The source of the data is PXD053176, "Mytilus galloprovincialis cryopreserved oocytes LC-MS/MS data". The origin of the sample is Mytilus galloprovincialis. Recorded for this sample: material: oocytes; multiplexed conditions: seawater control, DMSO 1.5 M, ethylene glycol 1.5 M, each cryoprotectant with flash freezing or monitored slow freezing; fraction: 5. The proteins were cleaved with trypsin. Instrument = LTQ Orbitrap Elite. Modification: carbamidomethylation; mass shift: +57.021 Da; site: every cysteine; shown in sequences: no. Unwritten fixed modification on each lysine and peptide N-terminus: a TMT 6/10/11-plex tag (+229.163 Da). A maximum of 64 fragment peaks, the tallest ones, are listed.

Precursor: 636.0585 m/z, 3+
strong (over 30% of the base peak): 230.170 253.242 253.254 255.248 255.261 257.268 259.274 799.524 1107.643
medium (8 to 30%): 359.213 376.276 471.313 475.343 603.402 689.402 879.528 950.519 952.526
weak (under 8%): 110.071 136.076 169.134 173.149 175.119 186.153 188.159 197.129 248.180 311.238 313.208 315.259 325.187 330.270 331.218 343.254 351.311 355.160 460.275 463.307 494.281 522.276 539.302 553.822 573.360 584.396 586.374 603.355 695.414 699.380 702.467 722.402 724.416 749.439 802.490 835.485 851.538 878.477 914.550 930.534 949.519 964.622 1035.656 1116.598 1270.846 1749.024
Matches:
1) EYKLDPVQVK (confidence 99%)
Modifications: only the fixed ones; Formula: C80[13C]12H151N16[15N]3O23; Monoisotopic mass: 1905.1544 Da; Mass error: -0.4 ppm; Matched intensity: 32%; Bond coverage: 9 of 9
Explained peaks:
376.28 y1
475.34 y2
603.40 y3
702.47 y4
799.52 y5
914.55 y6
359.21 b1
522.28 b2
879.53 b3
1107.64 b5
586.37 y3-NH3
331.22 a1
494.28 a2
851.54 a3
325.19 internal PVQ
749.44 internal YKLD
136.08 immonium Y
230.17 whole tag